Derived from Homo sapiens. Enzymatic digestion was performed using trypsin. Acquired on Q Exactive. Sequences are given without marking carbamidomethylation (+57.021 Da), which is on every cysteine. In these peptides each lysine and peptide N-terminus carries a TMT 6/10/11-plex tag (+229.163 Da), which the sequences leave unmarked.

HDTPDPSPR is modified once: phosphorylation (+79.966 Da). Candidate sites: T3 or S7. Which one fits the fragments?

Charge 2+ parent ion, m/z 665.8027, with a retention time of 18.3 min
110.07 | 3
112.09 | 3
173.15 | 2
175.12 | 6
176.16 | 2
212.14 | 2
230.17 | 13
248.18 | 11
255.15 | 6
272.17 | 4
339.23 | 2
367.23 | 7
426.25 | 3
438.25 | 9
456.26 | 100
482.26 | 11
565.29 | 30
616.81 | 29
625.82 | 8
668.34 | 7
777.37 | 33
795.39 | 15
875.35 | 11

T3 fits y4 at 456.26, y6 at 668.34 and b5 at 875.35; the alternative, S7, fails to. T3 carries the modification: HDT[Phospho]PDPSPR.

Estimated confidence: 0.99
Peak assignments: y1 = 175.12, y2 = 272.17, y4 = 456.26, y6 = 668.34, b1 = 367.23, b2 = 482.26, b5 = 875.35, y2-NH3 = 255.15, y4-H2O = 438.25, b3-H3PO4 = 565.29, b5-H3PO4 = 777.37, a1 = 339.23, parent-H3PO4 2+ = 616.81, H immonium = 110.07, R-NH3 immonium = 112.09, whole tag = 230.17